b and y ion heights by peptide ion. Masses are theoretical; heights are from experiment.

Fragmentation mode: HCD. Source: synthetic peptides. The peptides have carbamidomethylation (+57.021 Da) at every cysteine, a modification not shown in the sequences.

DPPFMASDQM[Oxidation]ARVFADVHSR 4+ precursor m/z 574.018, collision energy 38
104.051 (109) (Imm-M),
175.119 (955) (y1),
200.109 (424) (y3²⁺),
213.087 (568) (b2),
249.643 (213) (y4²⁺),
262.151 (330) (y2),
310.140 (266) (b3),
399.210 (486) (y3),
498.278 (999) (y4),
543.794 (89) (y9²⁺),
579.312 (328) (y10²⁺),
613.305 (208) (y5),
652.830 (101) (y11²⁺),
684.342 (124) (y6),
716.859 (127) (y12²⁺),
817.889 (210) (y14²⁺),
831.411 (127) (y7),
853.407 (491) (y15²⁺),
918.928 (239) (y16²⁺),
930.479 (112) (y8),
992.462 (99) (y17²⁺)

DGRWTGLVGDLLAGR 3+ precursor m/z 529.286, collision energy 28
173.056 (13) (b2),
175.119 (24) (y1),
208.634 (9) (y4²⁺),
232.140 (100) (y2),
265.176 (33) (y5²⁺),
303.178 (398) (y3),
322.690 (5) (y6²⁺),
329.157 (13) (b3),
337.156 (25) (b6²⁺),
351.201 (6) (y7²⁺),
393.698 (150) (b7²⁺),
400.735 (68) (y8²⁺),
416.262 (540) (y4),
443.233 (79) (b8²⁺),
457.277 (3) (y9²⁺),
471.743 (30) (b9²⁺),
515.236 (19) (b4),
529.257 (129) (b10²⁺),
529.346 (317) (y5),
585.799 (39) (b11²⁺),
616.284 (35) (b5),
642.341 (6) (b12²⁺),
644.373 (219) (y6),
673.305 (228) (b6),
701.394 (999) (y7),
707.402 (2) (y13²⁺),
786.389 (885) (b7),
800.462 (161) (y8),
885.458 (120) (b8),
913.547 (5) (y9),
942.479 (33) (b9),
970.568 (5) (y10),
1057.506 (172) (b10),
1170.590 (49) (b11)

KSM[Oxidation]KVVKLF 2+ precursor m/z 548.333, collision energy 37
166.086 (999) (y1),
216.134 (112) (b2),
279.170 (744) (y2),
363.170 (196) (b3),
407.265 (414) (y3),
409.252 (393) (b7²⁺),
465.794 (508) (b8²⁺),
491.265 (193) (b4),
506.334 (124) (y4),
590.333 (317) (b5),
689.401 (424) (b6),
733.497 (84) (y6),
817.496 (150) (b7),
967.565 (111) (y8)

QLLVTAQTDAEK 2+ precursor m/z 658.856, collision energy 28
147.113 (65) (y1),
242.150 (427) (b2),
276.155 (30) (y2),
347.193 (80) (y3),
355.234 (368) (b3),
381.685 (4) (y7²⁺),
432.209 (26) (y8²⁺),
454.302 (75) (b4),
462.219 (49) (y4),
481.743 (48) (y9²⁺),
555.350 (12) (b5),
563.267 (102) (y5),
626.387 (8) (b6),
691.326 (160) (y6),
762.363 (345) (y7),
863.411 (999) (y8),
962.479 (492) (y9),
1075.563 (536) (y10),
1170.600 (6) (b11),
1188.647 (26) (y11)

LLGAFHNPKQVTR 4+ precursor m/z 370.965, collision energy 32
175.119 (558) (y1),
227.175 (99) (b2),
276.167 (186) (y2),
327.186 (32) (y8³⁺),
364.724 (143) (y6²⁺),
375.235 (410) (y3),
376.209 (28) (y9³⁺),
418.895 (94) (y11³⁺),
421.746 (145) (y7²⁺),
490.275 (374) (y8²⁺),
503.294 (585) (y4),
563.809 (114) (y9²⁺),
599.328 (33) (y10²⁺),
627.839 (320) (y11²⁺),
631.389 (116) (y5),
728.441 (999) (y6),
753.404 (21) (b7),
842.484 (469) (y7),
979.543 (72) (y8)

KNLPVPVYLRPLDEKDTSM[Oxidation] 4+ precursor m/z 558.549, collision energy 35
166.053 (999) (y1),
227.145 (28) (b4²⁺),
243.145 (62) (b2),
253.085 (236) (y2),
276.679 (14) (b5²⁺),
354.133 (73) (y3),
356.229 (577) (b3),
394.245 (10) (b10³⁺),
403.192 (8) (y10³⁺),
453.282 (621) (b4),
469.160 (36) (y4),
526.234 (10) (y9²⁺),
552.350 (942) (b5),
560.615 (343) (y14³⁺),
597.255 (33) (y5),
604.285 (49) (y10²⁺),
639.390 (31) (b11²⁺),
660.827 (129) (y11²⁺),
726.297 (65) (y6),
742.359 (704) (y12²⁺),
748.472 (32) (b7),
791.893 (238) (y13²⁺),
840.419 (333) (y14²⁺),
1051.461 (29) (y9)

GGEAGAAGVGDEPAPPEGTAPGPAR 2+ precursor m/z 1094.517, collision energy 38
115.050 (53) (b2),
175.119 (147) (y1),
244.093 (182) (b3),
315.130 (124) (b4),
343.209 (50) (y3),
372.151 (97) (b5),
400.230 (49) (y4),
443.188 (79) (b6),
497.283 (516) (y5),
514.226 (56) (b7),
568.320 (118) (y6),
571.247 (79) (b8),
669.368 (80) (y7),
670.315 (39) (b9),
726.389 (468) (y8),
855.432 (52) (y9),
952.485 (185) (y10),
1049.537 (999) (y11),
1120.575 (110) (y12),
1217.627 (927) (y13),
1346.670 (260) (y14),
1461.697 (47) (y15),
1518.718 (291) (y16),
1617.787 (51) (y17),
1674.808 (114) (y18),
1745.845 (70) (y19)